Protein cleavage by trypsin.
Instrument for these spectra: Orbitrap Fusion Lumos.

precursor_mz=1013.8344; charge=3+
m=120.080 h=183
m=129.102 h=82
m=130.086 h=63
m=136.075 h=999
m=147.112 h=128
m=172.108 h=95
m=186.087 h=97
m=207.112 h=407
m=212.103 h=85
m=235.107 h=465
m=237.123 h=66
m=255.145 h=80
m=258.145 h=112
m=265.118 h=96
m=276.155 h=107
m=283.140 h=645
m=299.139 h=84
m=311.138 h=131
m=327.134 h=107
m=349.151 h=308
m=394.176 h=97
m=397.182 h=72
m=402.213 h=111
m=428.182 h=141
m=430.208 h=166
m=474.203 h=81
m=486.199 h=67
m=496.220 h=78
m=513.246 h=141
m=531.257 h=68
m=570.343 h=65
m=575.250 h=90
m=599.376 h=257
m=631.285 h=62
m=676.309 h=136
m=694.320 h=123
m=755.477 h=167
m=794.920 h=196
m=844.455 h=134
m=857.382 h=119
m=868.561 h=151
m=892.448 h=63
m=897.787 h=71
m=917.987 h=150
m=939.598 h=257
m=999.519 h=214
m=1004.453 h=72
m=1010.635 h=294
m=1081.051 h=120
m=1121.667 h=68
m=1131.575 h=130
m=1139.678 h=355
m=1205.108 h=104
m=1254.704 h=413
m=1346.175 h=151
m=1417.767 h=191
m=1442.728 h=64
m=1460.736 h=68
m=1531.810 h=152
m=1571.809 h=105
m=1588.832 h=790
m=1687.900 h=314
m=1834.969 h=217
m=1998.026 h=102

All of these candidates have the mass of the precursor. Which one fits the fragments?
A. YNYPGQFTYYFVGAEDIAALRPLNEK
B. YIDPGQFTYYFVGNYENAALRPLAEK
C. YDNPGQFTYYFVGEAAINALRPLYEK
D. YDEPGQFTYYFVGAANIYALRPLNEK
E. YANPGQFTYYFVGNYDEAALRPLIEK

YANPGQFTYYFVGNYDEAALRPLIEK, listed as E. Counting the matched b and y ions gives 2 for A, 2 for B, 2 for C, 2 for D and 27 for E.

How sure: 99%
Assignments:
mz,ion
120.080,imm. F
129.102,y1-H2O
130.086,y1-NH3
136.075,imm. Y
147.112,y1
186.087,internal-AN
207.112,a2
212.103,internal-NP
235.107,b2
237.123,internal-TY-CO
258.145,y2-H2O
265.118,internal-TY
276.155,y2
283.140,internal-ANP
299.139,internal-YY-CO
311.138,internal-YF
327.134,internal-YY
349.151,b3
397.182,internal-NPGQ
428.182,internal-TYY
430.208,internal-PGQF
474.203,internal-YYF
486.199,b5-NH3
531.257,internal-PGQFT
570.343,y10²⁺
575.250,internal-FTYY
599.376,y5
631.285,b6
694.320,internal-PGQFTY
755.477,y6
794.920,y14²⁺
844.455,y15²⁺
868.561,y7
897.787,y23³⁺
917.987,y16²⁺
939.598,y8
999.519,y17²⁺
1010.635,y9
1081.051,y18²⁺
1121.667,y10-H2O
1131.575,y19²⁺
1139.678,y10
1205.108,y20²⁺
1254.704,y11
1346.175,y23²⁺
1417.767,y12
1531.810,y13
1571.809,y14-NH3
1588.832,y14
1687.900,y15
1834.969,y16
1998.026,y17